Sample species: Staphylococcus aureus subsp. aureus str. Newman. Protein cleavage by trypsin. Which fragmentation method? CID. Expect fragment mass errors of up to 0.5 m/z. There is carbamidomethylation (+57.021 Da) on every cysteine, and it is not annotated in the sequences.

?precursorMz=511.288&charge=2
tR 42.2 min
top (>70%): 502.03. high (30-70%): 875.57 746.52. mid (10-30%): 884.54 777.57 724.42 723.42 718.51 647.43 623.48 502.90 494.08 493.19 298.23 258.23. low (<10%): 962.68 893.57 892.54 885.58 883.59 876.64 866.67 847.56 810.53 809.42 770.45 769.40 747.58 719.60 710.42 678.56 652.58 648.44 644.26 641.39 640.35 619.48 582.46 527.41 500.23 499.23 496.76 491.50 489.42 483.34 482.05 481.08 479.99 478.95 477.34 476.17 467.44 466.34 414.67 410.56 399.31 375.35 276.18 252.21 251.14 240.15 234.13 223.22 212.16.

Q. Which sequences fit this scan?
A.
* RLETFVEK (98%)

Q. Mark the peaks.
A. 502.03 (parent-H2O 2+); 746.52 (b6); 875.57 (b7); 647.43 (b5); 258.23 (y2-H2O); 718.51 (a6); 623.48 (y5); 876.64 (b7 isotope); 276.18 (y2); 747.58 (b6 isotope); 399.31 (b3); 252.21 (b2-H2O); 375.35 (y3); 648.44 (b5 isotope); 483.34 (b4-NH3); 619.48 (a5)

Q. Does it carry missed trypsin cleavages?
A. Missed cleavages: 1; C-terminal to R1.

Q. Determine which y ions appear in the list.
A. y2, y3 and y5.